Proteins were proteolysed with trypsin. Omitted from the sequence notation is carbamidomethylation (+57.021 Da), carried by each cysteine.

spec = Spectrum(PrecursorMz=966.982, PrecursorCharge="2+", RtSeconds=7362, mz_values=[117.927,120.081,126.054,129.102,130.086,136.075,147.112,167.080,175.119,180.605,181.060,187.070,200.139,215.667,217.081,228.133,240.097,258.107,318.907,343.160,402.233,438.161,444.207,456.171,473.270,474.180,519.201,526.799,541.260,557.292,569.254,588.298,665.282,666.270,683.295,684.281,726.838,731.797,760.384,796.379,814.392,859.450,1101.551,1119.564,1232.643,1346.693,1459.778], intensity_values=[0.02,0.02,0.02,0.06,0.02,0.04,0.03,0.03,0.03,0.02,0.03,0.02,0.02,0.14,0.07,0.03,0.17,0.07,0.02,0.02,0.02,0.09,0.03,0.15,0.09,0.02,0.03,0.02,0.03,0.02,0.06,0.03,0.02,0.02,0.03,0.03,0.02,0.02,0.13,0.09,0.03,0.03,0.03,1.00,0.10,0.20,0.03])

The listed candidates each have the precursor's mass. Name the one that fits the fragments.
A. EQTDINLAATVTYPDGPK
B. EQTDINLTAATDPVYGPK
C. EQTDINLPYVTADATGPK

C, EQTDINLPYVTADATGPK.

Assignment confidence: firm
Fragment matches: 129.102 y1-H2O; 130.086 y1-NH3; 136.075 imm(Y); 147.112 y1; 187.070 internal AD; 200.139 internal IN-CO; 217.081 internal TD; 228.133 internal IN; 240.097 b2-H2O; 258.107 b2; 343.160 internal DIN; 402.233 y4; 444.207 internal TDIN; 456.171 b4-H2O; 473.270 y5; 474.180 b4; 569.254 b5-H2O; 588.298 y6; 683.295 b6-H2O; 684.281 b6-NH3; 760.384 y8; 796.379 b7-H2O; 814.392 b7; 859.450 y9; 1101.551 y11-H2O; 1119.564 y11; 1232.643 y12; 1346.693 y13; 1459.778 y14